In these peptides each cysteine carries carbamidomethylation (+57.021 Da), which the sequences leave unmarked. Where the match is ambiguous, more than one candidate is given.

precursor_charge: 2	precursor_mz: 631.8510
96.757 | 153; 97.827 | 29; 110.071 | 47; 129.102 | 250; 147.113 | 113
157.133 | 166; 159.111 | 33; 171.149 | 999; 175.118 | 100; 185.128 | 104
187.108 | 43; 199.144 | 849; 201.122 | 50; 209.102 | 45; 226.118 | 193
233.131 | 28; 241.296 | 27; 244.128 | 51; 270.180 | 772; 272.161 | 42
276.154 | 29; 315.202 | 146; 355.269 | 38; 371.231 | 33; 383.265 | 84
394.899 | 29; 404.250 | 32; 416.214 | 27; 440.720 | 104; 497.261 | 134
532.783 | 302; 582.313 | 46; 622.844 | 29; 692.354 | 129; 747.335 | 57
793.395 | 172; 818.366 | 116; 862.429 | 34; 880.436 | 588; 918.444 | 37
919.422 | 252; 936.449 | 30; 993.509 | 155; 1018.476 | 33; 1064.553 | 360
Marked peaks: 147.113 is y1 +K, 276.154 is y2 +E, 404.250 is y3 +K, 692.354 is y6 +SSN, 793.395 is y7 +T, 880.436 is y8 +S, 440.720 is y8^2, 993.509 is y9 +L, 497.261 is y9^2, 1064.553 is y10 +A, 532.783 is y10^2, 582.313 is y11^2 +V, 199.144 is b2 +VV, 270.180 is b3 +A, 383.265 is b4 +L, 129.102 is y1-H2O, 862.429 is y8-H2O, 171.149 is a2, 355.269 is a4, 622.844 is precursor-H2O^2, 157.133 is int AL-CO, 185.128 is int AL, 201.122 is int LS, 272.161 is int ALS, 371.231 is int VALS
Leading candidate: VVALSTSSNKEK
ID confidence: 0.99
Modifications: none | Formula: C53H95N15O20 | Monoisotopic mass: 1261.6878 Da | Precursor mass error: -0.3 ppm | Matched intensity: 79% | Bond coverage: 9 of 11 | Neutral mass: 1261.687 Da | Stretches of unproven order: S7-N9

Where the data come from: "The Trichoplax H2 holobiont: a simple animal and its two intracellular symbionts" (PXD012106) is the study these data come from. Taxonomy: Trichoplax sp. H2. The sample: material: whole animals. The sample was digested using trypsin. Fragment spectra were generated by HCD and measured on Q Exactive.